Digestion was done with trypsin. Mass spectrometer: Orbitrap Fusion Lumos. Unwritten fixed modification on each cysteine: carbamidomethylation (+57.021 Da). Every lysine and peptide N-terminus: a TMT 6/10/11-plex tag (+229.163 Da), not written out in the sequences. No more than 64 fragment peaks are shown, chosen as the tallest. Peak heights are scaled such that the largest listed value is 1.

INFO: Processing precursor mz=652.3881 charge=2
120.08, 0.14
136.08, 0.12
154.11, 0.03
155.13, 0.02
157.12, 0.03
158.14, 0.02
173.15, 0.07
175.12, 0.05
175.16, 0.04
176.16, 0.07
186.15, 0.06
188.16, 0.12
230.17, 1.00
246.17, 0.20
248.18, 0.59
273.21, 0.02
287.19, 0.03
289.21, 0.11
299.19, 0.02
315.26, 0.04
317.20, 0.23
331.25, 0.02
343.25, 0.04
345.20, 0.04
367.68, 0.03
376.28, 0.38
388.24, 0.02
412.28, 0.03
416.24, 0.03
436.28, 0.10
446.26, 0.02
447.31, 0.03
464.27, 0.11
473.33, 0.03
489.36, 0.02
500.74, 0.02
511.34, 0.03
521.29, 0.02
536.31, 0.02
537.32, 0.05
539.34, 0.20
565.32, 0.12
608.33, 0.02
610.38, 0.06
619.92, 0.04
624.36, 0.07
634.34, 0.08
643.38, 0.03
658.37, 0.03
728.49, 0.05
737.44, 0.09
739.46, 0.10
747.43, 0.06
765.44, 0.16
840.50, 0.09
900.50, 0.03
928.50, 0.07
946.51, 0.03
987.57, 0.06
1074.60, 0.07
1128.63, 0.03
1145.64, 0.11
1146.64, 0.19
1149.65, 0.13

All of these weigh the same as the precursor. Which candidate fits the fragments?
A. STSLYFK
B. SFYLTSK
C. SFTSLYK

Best fit: C
Tally of matched b and y ions: 4 for A, 6 for B and 10 for C.

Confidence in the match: very strong, 98%
Peak labels: 120.08 [Imm-F], 136.08 [Imm-Y], 230.17 [tag ion], 289.21 [a1], 317.20 [b1], 376.28 [y1], 436.28 [a2], 446.26 [b2-H2O], 464.27 [b2], 537.32 [a3], 539.34 [y2], 565.32 [b3], 634.34 [b4-H2O], 643.38 [precursor-H2O++], 737.44 [a5], 739.46 [y4], 747.43 [b5-H2O], 765.44 [b5], 840.50 [y5], 900.50 [a6], 928.50 [b6], 987.57 [y6]